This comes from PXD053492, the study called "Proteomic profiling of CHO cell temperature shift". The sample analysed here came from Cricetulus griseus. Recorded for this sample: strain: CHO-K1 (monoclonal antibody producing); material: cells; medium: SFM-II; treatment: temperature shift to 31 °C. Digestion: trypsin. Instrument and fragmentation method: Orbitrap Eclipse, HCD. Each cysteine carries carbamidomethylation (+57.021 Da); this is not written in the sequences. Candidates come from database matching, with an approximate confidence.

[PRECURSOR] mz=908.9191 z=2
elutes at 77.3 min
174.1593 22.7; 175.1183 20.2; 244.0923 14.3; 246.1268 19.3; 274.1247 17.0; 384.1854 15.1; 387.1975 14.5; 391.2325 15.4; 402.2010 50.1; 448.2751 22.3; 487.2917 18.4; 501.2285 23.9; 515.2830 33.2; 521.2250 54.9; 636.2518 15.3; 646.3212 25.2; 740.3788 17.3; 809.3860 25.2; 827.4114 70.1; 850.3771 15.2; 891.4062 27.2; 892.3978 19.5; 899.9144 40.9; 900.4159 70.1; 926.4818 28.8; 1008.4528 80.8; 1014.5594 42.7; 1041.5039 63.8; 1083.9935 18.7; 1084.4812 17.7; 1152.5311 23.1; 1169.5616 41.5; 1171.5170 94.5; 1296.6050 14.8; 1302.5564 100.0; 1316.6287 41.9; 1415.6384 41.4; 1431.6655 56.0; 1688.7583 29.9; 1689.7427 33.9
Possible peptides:
1. KGTDIMYTGTIDCWR (99%)
Molecular formula: C78H121N21O25S2
Error: -2.6 ppm
Share of listed intensity explained: 52%
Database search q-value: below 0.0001
Observed mass: 1815.824 Da
Order not fixed by the main ion series: G2-D4, T8-G9, T10-I11, C13-W14
Matched peaks:
ion	m/z
y1	175.1183
b4-H2O	384.1854
b4	402.2010
b5	515.2830
y3	521.2250
y4	636.2518
b6	646.3212
b7	809.3860
y6	850.3771
p-H2O^2+	899.9144
p-NH3^2+	900.4159
y8	1008.4528
y9	1171.5170
b12	1296.6050
y10	1302.5564
y11	1415.6384
y14	1688.7583
Probably co-isolated: VGTQDFQDVSYESTLK (2+, m/z 908.93): y4 448.2751, b5 501.2285, y6 740.3788, y7 827.4114, y8 926.4818, y9 1041.5039, y10 1169.5616, y11 1316.6287, y12 1431.6655